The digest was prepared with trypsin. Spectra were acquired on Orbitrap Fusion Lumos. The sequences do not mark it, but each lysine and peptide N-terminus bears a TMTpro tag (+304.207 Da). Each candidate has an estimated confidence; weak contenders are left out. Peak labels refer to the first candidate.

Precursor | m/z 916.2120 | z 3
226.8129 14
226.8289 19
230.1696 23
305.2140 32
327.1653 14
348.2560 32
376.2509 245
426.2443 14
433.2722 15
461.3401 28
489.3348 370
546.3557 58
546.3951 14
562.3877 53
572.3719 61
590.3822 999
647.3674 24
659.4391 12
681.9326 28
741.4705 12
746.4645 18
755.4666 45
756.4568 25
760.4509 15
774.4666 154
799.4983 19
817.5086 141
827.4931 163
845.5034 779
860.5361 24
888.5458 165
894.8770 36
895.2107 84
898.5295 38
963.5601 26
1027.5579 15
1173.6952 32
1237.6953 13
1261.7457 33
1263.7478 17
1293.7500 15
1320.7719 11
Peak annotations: y9 at 1027.5579, y11 +PL at 1237.6953, b1 +Q at 433.2722, b3 +VD at 647.3674, b4 +I at 760.4509, b7++ +LGK at 681.9326, b8++ +F at 755.4666, b10++ +PL at 860.5361, y4-CH4SO at 426.2443, y9-CH4SO at 963.5601, y11-CH4SO at 1173.6952, y12-CH4SO at 1320.7719, b8-H2O++ at 746.4645, p-CH4SO+++ at 894.8770, whole tag at 305.2140, p-CH4SO+++ isotope at 895.2107
Top candidate: QVDILGKFPLPVEVIPM[+15.9949]AR (90%)
Modifications: oxidation on M17
Bond coverage: 6 of 18